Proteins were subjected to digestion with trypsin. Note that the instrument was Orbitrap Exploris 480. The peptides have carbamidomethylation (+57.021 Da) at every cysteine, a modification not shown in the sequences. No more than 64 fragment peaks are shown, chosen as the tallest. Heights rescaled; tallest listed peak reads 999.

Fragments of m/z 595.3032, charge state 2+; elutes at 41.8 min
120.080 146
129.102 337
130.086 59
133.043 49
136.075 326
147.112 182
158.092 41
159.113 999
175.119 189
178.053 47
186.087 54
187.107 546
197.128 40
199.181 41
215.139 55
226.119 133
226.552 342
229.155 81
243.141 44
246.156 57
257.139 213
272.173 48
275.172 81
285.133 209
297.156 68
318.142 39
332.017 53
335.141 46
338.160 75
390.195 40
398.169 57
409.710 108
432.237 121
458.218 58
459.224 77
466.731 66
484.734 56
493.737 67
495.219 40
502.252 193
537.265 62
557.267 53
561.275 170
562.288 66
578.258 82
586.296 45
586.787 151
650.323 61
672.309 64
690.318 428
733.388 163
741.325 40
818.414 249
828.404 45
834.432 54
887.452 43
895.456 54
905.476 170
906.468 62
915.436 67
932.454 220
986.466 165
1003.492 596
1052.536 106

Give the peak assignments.
129.10 [y1-H2O] | 257.14 [a2] | 285.13 [b2] | 147.11 [y1] | 905.48 [y9] | 733.39 [y7] | 586.79 [prec-NH3++] | 120.08 [F immonium] | 1052.54 [y10] | 275.17 [y3] | 459.22 [int(PVFD)] | 338.16 [b3-H2O] | 915.44 [b8] | 537.27 [y5] | 130.09 [y1-NH3] | 458.22 [b8++] | 834.43 [y8] | 586.30 [prec-H2O++] | 887.45 [y9-H2O] | 390.20 [y4]

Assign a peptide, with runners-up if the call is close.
{"HFATPVFDGAK": 0.98}

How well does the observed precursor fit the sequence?
Taking 595.3037 as the calculated m/z, the error equals -0.8 ppm.

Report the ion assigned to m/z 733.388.
The signal at m/z 733.388 is annotated y7: the last 7 residues (PVFDGAK), charge 1+.